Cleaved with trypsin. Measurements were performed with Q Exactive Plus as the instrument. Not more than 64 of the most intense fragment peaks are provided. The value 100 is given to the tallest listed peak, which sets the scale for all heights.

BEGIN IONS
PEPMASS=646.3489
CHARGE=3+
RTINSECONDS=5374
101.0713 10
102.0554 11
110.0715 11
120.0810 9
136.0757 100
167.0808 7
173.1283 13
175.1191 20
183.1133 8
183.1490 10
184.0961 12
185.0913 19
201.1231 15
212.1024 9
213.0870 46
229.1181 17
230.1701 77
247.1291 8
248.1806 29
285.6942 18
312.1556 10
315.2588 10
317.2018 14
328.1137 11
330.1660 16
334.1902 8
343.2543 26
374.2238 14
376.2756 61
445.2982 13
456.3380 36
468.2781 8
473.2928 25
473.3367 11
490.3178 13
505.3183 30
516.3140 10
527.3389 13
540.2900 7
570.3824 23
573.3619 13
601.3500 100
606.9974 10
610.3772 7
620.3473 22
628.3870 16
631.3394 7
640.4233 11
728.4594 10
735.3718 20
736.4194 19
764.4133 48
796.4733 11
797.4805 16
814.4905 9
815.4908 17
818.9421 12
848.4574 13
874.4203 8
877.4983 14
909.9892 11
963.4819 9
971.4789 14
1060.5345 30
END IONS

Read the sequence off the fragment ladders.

The uncharged mass of the precursor at m/z 646.3489 (3+) is 1936.025 Da.

Take water plus a proton (19.018) as the start and read the y series from the C-terminus:
y1 376.2756: +357.2578 = K(+229.16)
y2 505.3183: +129.0427 = E
y3 620.3473: +115.0290 = D
y4 735.3718: +115.0245 = D
y5 848.4574: +113.0856 = L/I
y6 963.4819: +115.0245 = D
y7 1060.5345: +97.0526 = P
From the end of the y ladder to the whole peptide (MH+): 876.50 = an open gap

b series, read from the N-terminus, starting from a proton (1.007):
b2 374.2238: +373.2165 = a gap that could be G + S, after taking off the terminal +229.16
b3 473.2928: +99.0690 = V
b4 601.3500: +128.0572 = Q
b5 764.4133: +163.0633 = Y
b6 877.4983: +113.0850 = L/I

From these steps alone: <gap 373.2165>VQYLPDLDDEK[TMT6plex]. L is written for L/I.

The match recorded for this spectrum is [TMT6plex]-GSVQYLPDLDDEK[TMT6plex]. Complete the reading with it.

[TMT6plex]-GS weighs 373.216, for the gap of 373.2165.
Total: 1936.020 Da calculated, 1936.025 Da from the precursor.

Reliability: 99%
Peak assignments:
- Y immonium, 136.0757
- b(4), 601.3500
- tag ion, 230.1701
- y(1), 376.2756
- b(5), 764.4133
- y(7), 1060.5345
- y(2), 505.3183
- b(3), 473.2928
- y(3), 620.3473
- y(4), 735.3718
- a(5), 736.4194
- b(2), 374.2238
- b(6), 877.4983
- y(5), 848.4574
- a(3), 445.2982
- E immonium, 102.0554
- Q immonium, 101.0713
- y(6), 963.4819
Probably co-isolated: [TMT6plex]-IIPSPDDPNEDIVER, charge 3, m/z 646.67; its peaks: y(1) 175.1191, b(2) 456.3380, y(4) 516.3140, y(5) 631.3394, b(4) 640.4233, y(7) 874.4203, y(8) 971.4789